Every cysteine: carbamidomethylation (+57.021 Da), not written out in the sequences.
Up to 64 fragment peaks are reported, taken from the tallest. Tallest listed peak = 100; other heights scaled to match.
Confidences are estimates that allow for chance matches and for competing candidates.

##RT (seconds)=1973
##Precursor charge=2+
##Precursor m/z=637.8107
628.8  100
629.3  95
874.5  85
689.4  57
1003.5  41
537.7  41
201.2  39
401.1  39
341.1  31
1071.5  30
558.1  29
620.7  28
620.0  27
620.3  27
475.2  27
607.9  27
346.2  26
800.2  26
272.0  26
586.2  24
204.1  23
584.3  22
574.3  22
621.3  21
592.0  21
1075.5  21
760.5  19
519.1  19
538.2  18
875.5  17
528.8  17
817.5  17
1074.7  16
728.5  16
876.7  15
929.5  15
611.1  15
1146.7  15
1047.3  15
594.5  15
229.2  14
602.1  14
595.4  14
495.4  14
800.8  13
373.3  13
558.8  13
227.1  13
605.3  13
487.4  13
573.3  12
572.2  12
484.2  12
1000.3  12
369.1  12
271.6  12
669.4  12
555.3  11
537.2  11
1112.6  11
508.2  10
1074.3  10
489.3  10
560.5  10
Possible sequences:
* AEAEGGATLEAAGK (0.99)
Calculated mass: 1273.6150 Da; Protein's organism: Prymnesium parvum; Neutral mass: 1273.607 Da; Order taken from the database: A1-E2, T8-L9, G13-K14
Fragment matches:
m/z 201.2: b2
m/z 204.1: y2
m/z 272.0: b3
m/z 346.2: y4
m/z 401.1: b4
m/z 475.2: y5
m/z 537.7: y12^2
m/z 586.2: b7
m/z 628.8: precursor-H2O^2
m/z 689.4: y7
m/z 760.5: y8
m/z 817.5: y9
m/z 874.5: y10
m/z 875.5: y10 M+1
m/z 929.5: b10
m/z 1000.3: b11
m/z 1003.5: y11
m/z 1071.5: b12
m/z 1074.7: y12

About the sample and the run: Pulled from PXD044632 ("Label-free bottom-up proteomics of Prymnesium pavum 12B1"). Sample origin: Prymnesium parvum. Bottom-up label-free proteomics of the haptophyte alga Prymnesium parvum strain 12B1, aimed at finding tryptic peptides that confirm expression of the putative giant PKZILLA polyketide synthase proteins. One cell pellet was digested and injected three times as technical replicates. The sample: strain: 12B1; material: lyophilized cell pellet; extract: tryptic peptides (urea/SDS lysate). Enzymatic digestion was performed using trypsin. Tandem mass spectra were obtained on Orbitrap Fusion by means of CID fragmentation. The fragment scans are low resolution (about ±0.5 m/z).